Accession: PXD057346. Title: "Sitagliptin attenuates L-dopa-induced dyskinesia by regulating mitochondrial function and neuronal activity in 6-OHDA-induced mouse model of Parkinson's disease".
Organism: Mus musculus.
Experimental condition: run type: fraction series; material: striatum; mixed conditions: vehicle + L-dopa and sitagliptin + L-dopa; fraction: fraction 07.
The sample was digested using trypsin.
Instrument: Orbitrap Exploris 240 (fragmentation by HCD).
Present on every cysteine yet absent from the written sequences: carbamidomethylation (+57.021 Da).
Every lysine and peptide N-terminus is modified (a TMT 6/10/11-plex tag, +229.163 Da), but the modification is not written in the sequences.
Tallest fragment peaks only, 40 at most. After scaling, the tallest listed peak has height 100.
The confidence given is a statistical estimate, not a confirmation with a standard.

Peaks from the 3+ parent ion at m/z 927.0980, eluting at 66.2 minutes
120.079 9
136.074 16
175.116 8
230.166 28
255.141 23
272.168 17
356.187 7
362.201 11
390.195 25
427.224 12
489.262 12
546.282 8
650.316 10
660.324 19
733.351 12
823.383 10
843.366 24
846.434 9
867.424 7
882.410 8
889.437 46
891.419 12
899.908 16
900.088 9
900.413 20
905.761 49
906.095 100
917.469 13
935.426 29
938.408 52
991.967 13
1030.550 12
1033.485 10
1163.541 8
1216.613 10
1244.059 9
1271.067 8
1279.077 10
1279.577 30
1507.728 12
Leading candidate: CVGNYDNRGSFGELALM(ox)YNTPR (99%)
Chemical formula: C116[13C]4H184N33[15N]O38S2
Calculated mass: 2778.3057 Da
Matched intensity: 77%
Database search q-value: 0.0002
Taxon: Mus musculus
Annotation: 175.116 -> y1; 272.168 -> y2; 650.316 -> y5; 390.195 -> b1; 489.262 -> b2; 546.282 -> b3; 660.324 -> b4; 823.383 -> b5; 938.408 -> b6; 843.366 -> b13++; 899.908 -> b14++; 935.426 -> b15++; 991.967 -> b16++; 255.141 -> y2-NH3; 356.187 -> y3-NH3; 733.351 -> y6-CH4SO; 846.434 -> y7-CH4SO; 917.469 -> y8-CH4SO; 1030.550 -> y9-CH4SO; 1216.613 -> y11-CH4SO; 1507.728 -> y14-CH4SO; 362.201 -> a1; 905.761 -> precursor-CH4SO+++; 120.079 -> imm(F); 136.074 -> imm(Y); 230.166 -> intact tag; 900.413 -> b14++ M+1; 906.095 -> precursor-CH4SO+++ M+1